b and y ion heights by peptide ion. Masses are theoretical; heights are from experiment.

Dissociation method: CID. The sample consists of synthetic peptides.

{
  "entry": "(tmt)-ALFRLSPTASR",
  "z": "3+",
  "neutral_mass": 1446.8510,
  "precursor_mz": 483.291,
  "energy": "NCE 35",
  "ions": [[175.1190, 180, "y1+"], [262.1510, 50, "y2+"], [266.1479, 160, "y5++"], [301.2073, 140, "b1+"], [309.6639, 30, "y6++"], [333.1881, 90, "y3+"], [359.2341, 739, "b4++"], [366.2060, 40, "y7++"], [414.2914, 300, "b2+"], [415.7761, 120, "b5++"], [434.2358, 210, "y4+"], [444.2565, 140, "y8++"], [459.2921, 320, "b6++"], [507.8185, 20, "b7++"], [517.7907, 50, "y9++"], [531.2885, 709, "y5+"], [558.3423, 270, "b8++"], [561.3598, 220, "b3+"], [574.3328, 160, "y10++"], [593.8609, 709, "b9++"], [618.3206, 350, "y6+"], [637.3770, 999, "b10++"], [731.4046, 410, "y7+"]]
}

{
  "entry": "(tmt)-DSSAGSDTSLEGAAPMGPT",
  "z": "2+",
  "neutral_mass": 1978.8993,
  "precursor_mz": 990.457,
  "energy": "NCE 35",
  "ions": [[345.1971, 20, "b1+"], [502.2330, 869, "y5+"], [519.2612, 10, "b3+"], [573.2701, 290, "y6+"], [590.2983, 10, "b4+"], [701.3287, 60, "y8+"], [734.3518, 20, "b6+"], [830.3713, 80, "y9+"], [849.3788, 20, "b7+"], [943.4553, 30, "y10+"], [950.4265, 40, "b8+"], [1030.4874, 20, "y11+"], [1037.4585, 30, "b9+"], [1131.5350, 10, "y12+"], [1150.5425, 90, "b10+"], [1279.5851, 110, "b11+"], [1336.6066, 10, "b12+"], [1390.6155, 10, "y15+"], [1407.6437, 320, "b13+"], [1461.6526, 20, "y16+"], [1478.6808, 999, "b14+"], [1635.7167, 10, "y18+"], [1706.7740, 100, "b16+"], [1763.7955, 60, "b17+"]]
}

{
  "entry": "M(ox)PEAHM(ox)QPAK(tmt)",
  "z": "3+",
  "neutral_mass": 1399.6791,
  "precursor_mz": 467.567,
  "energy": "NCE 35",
  "ions": [[224.1601, 11, "y2++"], [245.0954, 45, "b2+"], [272.6864, 352, "y3++"], [291.6207, 23, "b5++"], [336.7157, 23, "y4++"], [365.1384, 91, "b6++"], [374.1380, 102, "b3+"], [376.2757, 272, "y1+"], [410.2334, 238, "y5++"], [429.1677, 500, "b7++"], [445.1751, 91, "b4+"], [447.3128, 999, "y2+"], [477.6940, 11, "b8++"], [478.7629, 45, "y6++"], [513.2126, 68, "b9++"], [514.2814, 170, "y7++"], [544.3656, 670, "y3+"], [578.8027, 204, "y8++"], [582.2341, 102, "b5+"], [627.3291, 329, "y9++"], [672.4242, 34, "y4+"], [729.2695, 45, "b6+"], [857.3281, 57, "b7+"]]
}

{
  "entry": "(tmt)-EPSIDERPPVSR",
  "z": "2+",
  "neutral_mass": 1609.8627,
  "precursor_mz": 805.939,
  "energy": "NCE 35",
  "ions": [[359.2128, 170, "b1+"], [420.7379, 60, "y7++"], [458.2722, 10, "y4+"], [528.7798, 10, "b7++"], [543.2976, 20, "b3+"], [555.3250, 280, "y5+"], [626.8359, 669, "y11++"], [656.3817, 40, "b4+"], [675.3668, 20, "b10++"], [711.4260, 140, "y6+"], [718.8828, 130, "b11++"], [771.4086, 999, "b5+"], [840.4686, 599, "y7+"], [900.4512, 130, "b6+"], [955.4955, 20, "y8+"], [1056.5522, 160, "b7+"], [1252.6644, 110, "y11+"], [1436.7583, 30, "b11+"]]
}

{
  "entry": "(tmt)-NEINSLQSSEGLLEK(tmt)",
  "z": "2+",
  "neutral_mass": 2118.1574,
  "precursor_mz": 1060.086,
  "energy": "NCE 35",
  "ions": [[344.2131, 160, "b1+"], [376.2757, 480, "y1+"], [473.2557, 629, "b2+"], [505.3183, 360, "y2+"], [586.3398, 440, "b3+"], [618.4024, 410, "y3+"], [700.3827, 490, "b4+"], [731.4865, 140, "y4+"], [787.4147, 440, "b5+"], [788.5079, 999, "y5+"], [888.4830, 20, "y14++"], [900.4988, 559, "b6+"], [917.5505, 320, "y6+"], [1004.5825, 440, "y7+"], [1028.5574, 919, "b7+"], [1091.6146, 719, "y8+"], [1115.5895, 260, "b8+"], [1202.6215, 480, "b9+"], [1219.6731, 569, "y9+"], [1331.6641, 539, "b10+"], [1332.7572, 549, "y10+"], [1388.6855, 180, "b11+"], [1419.7892, 480, "y11+"], [1501.7695, 390, "b12+"], [1533.8322, 669, "y12+"], [1614.8536, 290, "b13+"], [1646.9163, 290, "y13+"], [1743.8962, 450, "b14+"], [1775.9589, 110, "y14+"]]
}

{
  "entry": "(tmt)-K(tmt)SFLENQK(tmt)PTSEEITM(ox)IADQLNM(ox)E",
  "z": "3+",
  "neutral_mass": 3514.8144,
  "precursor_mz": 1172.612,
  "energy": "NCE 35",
  "ions": [[337.7337, 18, "b2++"], [409.1388, 125, "y3+"], [522.2228, 54, "y4+"], [532.3312, 89, "b5++"], [587.4281, 89, "b1+"], [589.3527, 54, "b6++"], [650.2814, 54, "y5+"], [653.3820, 54, "b7++"], [674.4601, 36, "b2+"], [765.3083, 71, "y6+"], [821.5286, 36, "b3+"], [832.0109, 874, "b8++"], [836.3455, 125, "y7+"], [931.0612, 285, "b10++"], [934.6126, 196, "b4+"], [949.4295, 107, "y8+"], [974.5771, 89, "b11++"], [1039.0985, 464, "b12++"], [1063.6552, 232, "b5+"], [1096.4650, 196, "y9+"], [1103.6198, 928, "b13++"], [1106.0398, 71, "y17++"], [1160.1617, 285, "b14++"], [1177.6981, 18, "b6+"], [1197.5126, 71, "y10+"], [1210.6857, 696, "b15++"], [1227.0905, 18, "y19++"], [1284.2034, 518, "b16++"], [1291.6118, 36, "y20++"], [1305.7567, 107, "b7+"], [1310.5967, 54, "y11+"], [1340.7454, 839, "b17++"], [1376.2639, 767, "b18++"], [1433.7773, 999, "b19++"], [1439.6393, 54, "y12+"], [1497.8066, 500, "b20++"], [1554.3488, 482, "b21++"], [1568.6819, 36, "y13+"], [1611.3702, 375, "b22++"], [1663.0146, 71, "b8+"], [1853.8143, 89, "y16+"], [1861.1150, 36, "b10+"]]
}